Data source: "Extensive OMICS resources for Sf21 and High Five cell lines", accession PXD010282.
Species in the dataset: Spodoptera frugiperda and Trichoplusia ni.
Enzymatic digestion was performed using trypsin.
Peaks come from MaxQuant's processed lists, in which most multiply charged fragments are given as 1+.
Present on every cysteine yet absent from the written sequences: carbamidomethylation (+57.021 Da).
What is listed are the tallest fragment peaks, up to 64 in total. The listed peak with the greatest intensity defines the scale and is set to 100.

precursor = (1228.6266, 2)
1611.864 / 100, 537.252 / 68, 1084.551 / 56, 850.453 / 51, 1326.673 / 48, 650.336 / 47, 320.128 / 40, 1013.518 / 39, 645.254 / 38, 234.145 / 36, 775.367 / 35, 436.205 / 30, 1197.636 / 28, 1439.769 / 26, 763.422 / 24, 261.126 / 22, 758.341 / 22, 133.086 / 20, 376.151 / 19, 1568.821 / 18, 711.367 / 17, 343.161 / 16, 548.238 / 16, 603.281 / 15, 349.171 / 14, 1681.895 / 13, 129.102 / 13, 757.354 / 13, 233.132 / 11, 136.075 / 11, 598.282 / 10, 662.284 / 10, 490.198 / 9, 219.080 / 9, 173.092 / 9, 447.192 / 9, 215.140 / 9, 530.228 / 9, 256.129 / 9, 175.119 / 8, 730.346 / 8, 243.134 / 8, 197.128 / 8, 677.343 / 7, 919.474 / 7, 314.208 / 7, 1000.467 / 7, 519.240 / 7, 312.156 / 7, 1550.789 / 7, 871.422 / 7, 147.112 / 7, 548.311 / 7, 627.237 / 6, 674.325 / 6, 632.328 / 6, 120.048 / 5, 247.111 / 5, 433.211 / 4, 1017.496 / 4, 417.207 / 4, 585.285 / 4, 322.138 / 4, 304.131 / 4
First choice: TAM[Oxidation]LDNLLEIEIAYSLLTSDSK
Estimated probability: 99%
Theoretical neutral mass: 2455.2404 Da
Mass error: -0.7 ppm
Intensity explained: 82%
Bonds covered: 20 of 21
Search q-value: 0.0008
Observed mass: 2455.239 Da
Ion assignments: {"129.102": "y1-H2O", "136.075": "immonium Y", "147.112": "y1", "173.092": "b2", "197.128": "internal LT-H2O", "215.140": "internal LT", "219.080": "internal AM[Oxidation]", "233.132": "internal M[Oxidation]L-CO", "234.145": "y2", "243.134": "internal LE", "256.129": "b3-CH4SO", "261.126": "internal M[Oxidation]L", "304.131": "internal AYS-H2O", "314.208": "internal SLL", "320.128": "b3", "322.138": "internal AYS", "343.161": "internal LDN", "349.171": "y3", "376.151": "internal M[Oxidation]LD", "433.211": "b4", "436.205": "y4", "447.192": "internal AM[Oxidation]LD", "490.198": "internal M[Oxidation]LDN", "519.240": "y5-H2O", "530.228": "b5-H2O", "537.252": "y5", "548.238": "b5", "598.282": "b6-CH4SO", "632.328": "y6-H2O", "645.254": "b6-NH3", "650.336": "y6", "662.284": "b6", "711.367": "b7-CH4SO", "757.354": "b7-H2O", "758.341": "b7-NH3", "763.422": "y7", "775.367": "b7", "850.453": "y8", "871.422": "b8-NH3", "1000.467": "b9-NH3", "1013.518": "y9", "1017.496": "b9", "1084.551": "y10", "1197.636": "y11", "1326.673": "y12", "1439.769": "y13", "1550.789": "y14-H2O", "1568.821": "y14", "1681.895": "y15"}